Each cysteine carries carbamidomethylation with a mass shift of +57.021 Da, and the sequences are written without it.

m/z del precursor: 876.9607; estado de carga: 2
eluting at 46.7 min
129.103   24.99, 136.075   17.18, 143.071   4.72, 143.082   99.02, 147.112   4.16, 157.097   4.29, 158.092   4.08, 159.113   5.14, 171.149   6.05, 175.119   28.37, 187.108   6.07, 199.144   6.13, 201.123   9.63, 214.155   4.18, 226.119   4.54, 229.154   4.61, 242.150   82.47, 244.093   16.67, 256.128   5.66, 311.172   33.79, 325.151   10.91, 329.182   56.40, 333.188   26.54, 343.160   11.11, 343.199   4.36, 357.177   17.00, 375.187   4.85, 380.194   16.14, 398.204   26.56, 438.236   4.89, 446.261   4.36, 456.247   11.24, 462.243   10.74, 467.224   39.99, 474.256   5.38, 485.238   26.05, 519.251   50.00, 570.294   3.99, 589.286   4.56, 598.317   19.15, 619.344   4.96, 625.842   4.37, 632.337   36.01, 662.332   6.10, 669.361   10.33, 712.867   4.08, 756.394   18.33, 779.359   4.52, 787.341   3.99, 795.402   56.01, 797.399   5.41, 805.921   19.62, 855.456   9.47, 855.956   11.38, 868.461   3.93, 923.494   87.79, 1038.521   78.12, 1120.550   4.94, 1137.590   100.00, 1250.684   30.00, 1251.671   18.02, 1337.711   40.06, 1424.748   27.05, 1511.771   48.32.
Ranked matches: {"(carb)-VVSSSIVDKYIGESAR": "99%"}
Calculated mass: 1751.9054 Da | Intensity explained: 80% | Precursor neutral mass: 1751.907 Da | Residues the ladder does not order: G12-E13, S14-A15
Matched peaks:
ion	m/z
immonium Y	136.075
b1	143.082
y1-NH3	158.092
int. VS-CO	159.113
y1	175.119
int. VS	187.108
int. SI	201.123
a2	214.155
b2	242.150
b3-H2O	311.172
b3	329.182
y3	333.188
int. VDK	343.199
int. SSSI	375.187
b4-H2O	398.204
y8++	462.243
b5-H2O	485.238
y5	519.251
b6-H2O	598.317
y11++	625.842
y6	632.337
y12++	669.361
y13++	712.867
y14++	756.394
y7	795.402
y15-NH3++	797.399
y15++	805.921
prec-NH3++	868.461
y8	923.494
y9	1038.521
y10-NH3	1120.550
y10	1137.590
y11	1250.684
y12	1337.711
y13	1424.748
y14	1511.771

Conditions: Material from Homo sapiens was analysed. Sample conditions: material: lung tissue; clinical group: lung squamous cell carcinoma tumor; method: label-free LC-MS/MS, Q Exactive, basic reversed-phase fractionation; fraction: bRPLC fraction 12. Protease for the digest: trypsin. The technique used to fragment the peptides was HCD.